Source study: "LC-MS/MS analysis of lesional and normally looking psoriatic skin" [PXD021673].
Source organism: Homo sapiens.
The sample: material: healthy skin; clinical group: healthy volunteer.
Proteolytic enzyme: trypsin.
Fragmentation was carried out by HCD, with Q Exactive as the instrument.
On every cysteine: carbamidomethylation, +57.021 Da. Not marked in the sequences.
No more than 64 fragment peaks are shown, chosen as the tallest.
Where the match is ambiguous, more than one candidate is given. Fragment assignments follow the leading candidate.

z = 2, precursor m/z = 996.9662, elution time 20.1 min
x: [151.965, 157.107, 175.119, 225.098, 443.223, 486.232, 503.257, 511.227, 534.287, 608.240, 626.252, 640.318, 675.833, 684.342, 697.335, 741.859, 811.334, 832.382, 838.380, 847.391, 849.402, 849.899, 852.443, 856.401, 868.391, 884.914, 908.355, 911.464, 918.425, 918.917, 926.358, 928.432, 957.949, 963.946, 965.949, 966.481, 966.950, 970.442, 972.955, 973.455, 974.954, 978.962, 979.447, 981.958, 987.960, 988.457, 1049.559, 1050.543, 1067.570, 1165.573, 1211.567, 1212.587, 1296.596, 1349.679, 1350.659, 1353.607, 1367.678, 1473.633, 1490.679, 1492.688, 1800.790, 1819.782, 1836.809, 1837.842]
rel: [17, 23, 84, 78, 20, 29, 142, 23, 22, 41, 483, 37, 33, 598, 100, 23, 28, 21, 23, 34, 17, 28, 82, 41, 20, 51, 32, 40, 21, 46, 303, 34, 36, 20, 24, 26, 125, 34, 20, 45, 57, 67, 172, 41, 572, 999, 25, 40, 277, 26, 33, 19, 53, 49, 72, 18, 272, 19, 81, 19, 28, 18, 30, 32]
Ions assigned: y_1 at 175.12 | y_5 at 503.26 | y_6 at 640.32 | y_7 at 697.34 | y_10 at 1067.57 | y_10^2 at 534.29 | y_13 at 1367.68 | y_13^2 at 684.34 | y_14^2 at 741.86 | y_16^2 at 849.40 | y_17^2 at 884.91 | y_18^2 at 928.43 | b_2 at 225.10 | b_5 at 511.23 | b_6 at 626.25 | b_8 at 811.33 | b_9 at 926.36 | b_12 at 1296.60 | b_13 at 1353.61 | b_14 at 1490.68 | y_1-H2O at 157.11 | y_5-NH3 at 486.23 | y_10-H2O at 1049.56 | y_10-NH3 at 1050.54 | y_11-NH3 at 1165.57 | y_13-H2O at 1349.68 | y_13-NH3 at 1350.66 | y_13-NH3^2 at 675.83 | y_18-H2O at 1837.84 | b_6-H2O at 608.24 | b_9-H2O at 908.36 | b_14-NH3 at 1473.63 | b_18-H2O at 1800.79 | precursor-H2O^2 at 987.96 | precursor-NH3^2 at 988.46 | y_16^2+i at 849.90
Peptide: HSASQDGQDTIRGHPGSSR
Confidence: 99%
Other possibilities: n/a
Chemical formula: C78H125N31O31 | Mass error: +1.0 ppm | Share of listed intensity explained: 81% | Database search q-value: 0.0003 | Source protein: Filaggrin (FLG, P20930) | Neutral mass: 1991.918 Da